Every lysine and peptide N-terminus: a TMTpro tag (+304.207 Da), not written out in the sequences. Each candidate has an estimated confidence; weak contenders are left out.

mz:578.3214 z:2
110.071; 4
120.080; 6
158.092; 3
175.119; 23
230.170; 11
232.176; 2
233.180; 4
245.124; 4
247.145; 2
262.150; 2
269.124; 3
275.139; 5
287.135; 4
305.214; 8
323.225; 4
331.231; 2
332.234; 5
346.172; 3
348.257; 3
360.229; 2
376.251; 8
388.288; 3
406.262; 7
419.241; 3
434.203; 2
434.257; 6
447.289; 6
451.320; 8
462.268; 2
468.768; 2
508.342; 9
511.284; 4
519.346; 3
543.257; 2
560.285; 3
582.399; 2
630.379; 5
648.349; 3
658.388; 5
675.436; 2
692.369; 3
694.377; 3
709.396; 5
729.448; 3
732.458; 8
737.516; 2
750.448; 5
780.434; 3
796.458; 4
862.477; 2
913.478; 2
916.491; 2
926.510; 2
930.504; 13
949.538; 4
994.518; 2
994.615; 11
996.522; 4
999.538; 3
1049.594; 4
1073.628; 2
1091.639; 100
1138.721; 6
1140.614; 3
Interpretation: ELM[+15.9949]VTSR - 90%
Mods: oxidation on M3
Chemical formula: C42[13C]7H87N11[15N]2O16S
Mass error: -0.7 ppm
Bonds covered: 4 of 6
Taxon: Mus musculus
Observed mass: 1154.628 Da
Interpreted peaks: y1-NH3 at 158.092, y1 at 175.119, y2-NH3 at 245.124, y2 at 262.150, cleaved tag at 305.214, y3-NH3 at 346.172, a1 at 406.262, b1 at 434.257, y4 at 462.268, a2 at 519.346, b3-CH4SO at 630.379, y6-CH4SO at 658.388, b3 at 694.377, b4-CH4SO at 729.448

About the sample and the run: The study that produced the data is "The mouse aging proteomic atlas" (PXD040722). Origin (species): Mus musculus. Sample details: strain: C57BL/6J; genotype: wild type; mixed in run: ages 6, 15, 24 and 30 months. Digestion protease: trypsin. The mass spectrometer was Orbitrap Fusion Lumos.